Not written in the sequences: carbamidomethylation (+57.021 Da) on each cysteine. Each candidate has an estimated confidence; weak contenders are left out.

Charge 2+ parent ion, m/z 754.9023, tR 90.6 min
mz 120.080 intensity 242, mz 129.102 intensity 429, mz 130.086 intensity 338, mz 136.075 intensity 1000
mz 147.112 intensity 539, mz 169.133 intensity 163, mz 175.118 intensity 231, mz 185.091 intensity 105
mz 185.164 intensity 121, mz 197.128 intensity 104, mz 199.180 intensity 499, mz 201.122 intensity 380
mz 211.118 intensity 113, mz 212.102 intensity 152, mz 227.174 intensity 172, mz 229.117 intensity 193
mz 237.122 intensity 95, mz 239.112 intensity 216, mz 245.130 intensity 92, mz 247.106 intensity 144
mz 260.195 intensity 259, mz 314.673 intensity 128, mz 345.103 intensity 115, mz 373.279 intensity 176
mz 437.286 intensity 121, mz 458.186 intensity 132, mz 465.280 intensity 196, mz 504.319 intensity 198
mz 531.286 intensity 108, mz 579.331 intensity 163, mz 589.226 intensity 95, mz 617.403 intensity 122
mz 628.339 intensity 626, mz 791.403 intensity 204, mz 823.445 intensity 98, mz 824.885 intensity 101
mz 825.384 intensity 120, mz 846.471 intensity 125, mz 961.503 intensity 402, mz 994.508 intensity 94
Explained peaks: 129.102: y1-18; 130.086: y1-17; 136.075: imm Y; 147.112: y1; 201.122: y2-17; 237.122: a2; 247.106: b2-18; 579.331: y11^2
Likeliest peptide: YTSPVDM[+15.9949]LGVVLAK (confidence 0.60) / other (confidence 0.40)
Measured neutral mass: 1507.790 Da

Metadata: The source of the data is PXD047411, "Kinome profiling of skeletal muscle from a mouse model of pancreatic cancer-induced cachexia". Material from Mus musculus was analysed. The sample: strain: C57BL/6J; material: quadriceps muscle; extract: multiplexed kinase inhibitor bead enrichment. Proteins were proteolysed with trypsin. These are HCD spectra acquired on Q Exactive HF.